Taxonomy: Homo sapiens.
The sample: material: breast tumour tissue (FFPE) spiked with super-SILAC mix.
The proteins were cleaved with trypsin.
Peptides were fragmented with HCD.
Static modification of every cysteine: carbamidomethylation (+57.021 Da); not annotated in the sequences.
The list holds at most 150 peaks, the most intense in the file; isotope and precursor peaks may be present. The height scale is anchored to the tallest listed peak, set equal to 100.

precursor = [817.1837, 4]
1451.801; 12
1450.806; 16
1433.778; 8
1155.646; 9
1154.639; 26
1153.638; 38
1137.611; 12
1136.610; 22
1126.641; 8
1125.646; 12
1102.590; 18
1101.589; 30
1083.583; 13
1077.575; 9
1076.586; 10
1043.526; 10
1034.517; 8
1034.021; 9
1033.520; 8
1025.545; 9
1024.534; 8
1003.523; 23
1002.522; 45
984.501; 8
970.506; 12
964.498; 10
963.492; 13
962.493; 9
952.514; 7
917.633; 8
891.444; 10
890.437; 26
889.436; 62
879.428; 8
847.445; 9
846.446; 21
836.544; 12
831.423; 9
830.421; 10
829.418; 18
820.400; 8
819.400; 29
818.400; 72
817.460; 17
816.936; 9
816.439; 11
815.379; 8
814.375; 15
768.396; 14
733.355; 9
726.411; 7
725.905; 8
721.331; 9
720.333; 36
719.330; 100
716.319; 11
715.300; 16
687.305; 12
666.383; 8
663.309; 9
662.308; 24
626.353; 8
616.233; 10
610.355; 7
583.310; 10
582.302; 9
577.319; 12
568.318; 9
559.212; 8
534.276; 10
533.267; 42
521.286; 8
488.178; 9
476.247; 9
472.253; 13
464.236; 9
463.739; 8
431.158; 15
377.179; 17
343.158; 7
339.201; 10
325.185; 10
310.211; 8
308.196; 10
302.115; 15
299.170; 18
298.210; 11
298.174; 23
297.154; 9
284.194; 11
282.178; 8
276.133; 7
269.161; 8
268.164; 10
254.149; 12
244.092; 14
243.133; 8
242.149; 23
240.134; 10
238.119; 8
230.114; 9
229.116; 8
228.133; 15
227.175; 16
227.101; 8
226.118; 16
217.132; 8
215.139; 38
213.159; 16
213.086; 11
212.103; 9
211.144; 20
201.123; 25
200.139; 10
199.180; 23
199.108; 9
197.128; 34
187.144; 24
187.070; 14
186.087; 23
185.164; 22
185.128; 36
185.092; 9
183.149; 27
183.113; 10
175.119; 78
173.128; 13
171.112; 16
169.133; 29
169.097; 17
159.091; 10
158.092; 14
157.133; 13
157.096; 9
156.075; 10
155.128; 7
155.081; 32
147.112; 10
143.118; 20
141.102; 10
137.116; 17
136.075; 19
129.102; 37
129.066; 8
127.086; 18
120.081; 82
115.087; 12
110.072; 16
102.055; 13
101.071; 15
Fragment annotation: 175.12 (y1 +R); 377.18 (y3 +SD); 476.25 (y4 +V); 533.27 (y5 +G); 662.31 (y6 +E); 719.33 (y7 +G); 889.44 (y9 +AV); 1002.52 (y10 +I); 1101.59 (y11 +V); 186.09 (b2 +QG); 299.17 (b3 +L); 733.36 (b6 +YDR); 846.45 (b7 +L); 472.25 (b8++ +P); 1153.64 (b10 +PL); 577.32 (b10++); 1450.81 (b13 +PVT); 725.91 (b13++); 1033.52 (b20++); 230.11 (y4-NH3++); 984.50 (y10-H2O); 1083.58 (y11-H2O); 829.42 (b7-NH3); 463.74 (b8-NH3++); 1136.61 (b10-NH3); 568.32 (b10-H2O++); 666.38 (b12-H2O++); 1433.78 (b13-NH3); 101.07 (a1); 158.09 (a2); 1125.65 (a10); 228.13 (internal AGV); 244.09 (internal GEG); 284.19 (internal VIA); 298.17 (internal PVT); 302.12 (internal PGM(+15.99)); 308.20 (internal LPP); 310.21 (internal LPV); 343.16 (internal VGEG); 431.16 (internal PGM(+15.99)E); 488.18 (internal PGM(+15.99)EG); 102.06 (E immonium); 136.08 (Y immonium); 663.31 (y6 isotope); 720.33 (y7 isotope); 721.33 (y7 2nd isotope); 726.41 (b13++ isotope); 830.42 (b7-NH3 isotope); 831.42 (b7-NH3 2nd isotope); 847.45 (b7 isotope); 890.44 (y9 isotope); 891.44 (y9 2nd isotope); 1003.52 (y10 isotope); 1034.02 (b20++ isotope); 1034.52 (b20++ 2nd isotope); 1102.59 (y11 isotope); 1126.64 (a10 isotope); 1137.61 (b10-NH3 isotope); 1154.64 (b10 isotope); 1155.65 (b10 2nd isotope); 1451.80 (b13 isotope)
Possible identities:
* QGLYDRLPPLPVTPGM(+15.99)EGAGVVIAVGEGVSDR [near certain, 99%]
Mass error: +7.5 ppm
Cleavages seen: 17 of 31
Species: Homo sapiens